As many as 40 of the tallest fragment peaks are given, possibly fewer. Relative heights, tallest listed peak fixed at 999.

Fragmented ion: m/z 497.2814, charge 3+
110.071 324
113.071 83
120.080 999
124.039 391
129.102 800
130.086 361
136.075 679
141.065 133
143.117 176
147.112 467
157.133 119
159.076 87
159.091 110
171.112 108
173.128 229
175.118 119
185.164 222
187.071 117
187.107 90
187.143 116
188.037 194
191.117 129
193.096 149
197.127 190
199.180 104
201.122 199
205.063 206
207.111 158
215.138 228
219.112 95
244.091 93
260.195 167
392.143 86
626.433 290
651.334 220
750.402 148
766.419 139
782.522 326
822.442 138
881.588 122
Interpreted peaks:
y1 +K 147.112
y2 +L 260.195
y3++ +L 187.143
y5 +PR 626.433
y7 +GV 782.522
y8 +V 881.588
b2 +GM[+15.9949] 205.063
y1-H2O 129.102
y1-NH3 130.086
b2-CH4SO 141.065
imm F 120.080
Top hit: GM[+15.9949]FAGEVGVPRLLK
Estimated probability: 90%
Could also be: n/a
Modifications: oxidation on M2; Monoisotopic mass: 1488.8123 Da; Precursor error: +6.8 ppm; Share of listed intensity explained: 44%; Cleavages seen: 7 of 13; Measured neutral mass: 1488.822 Da

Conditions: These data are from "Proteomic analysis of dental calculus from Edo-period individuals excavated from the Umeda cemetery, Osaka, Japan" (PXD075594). The sample: organism: Homo sapiens; material: dental calculus (archaeological). The protease used was trypsin. Run on Q Exactive Plus, fragmented with HCD.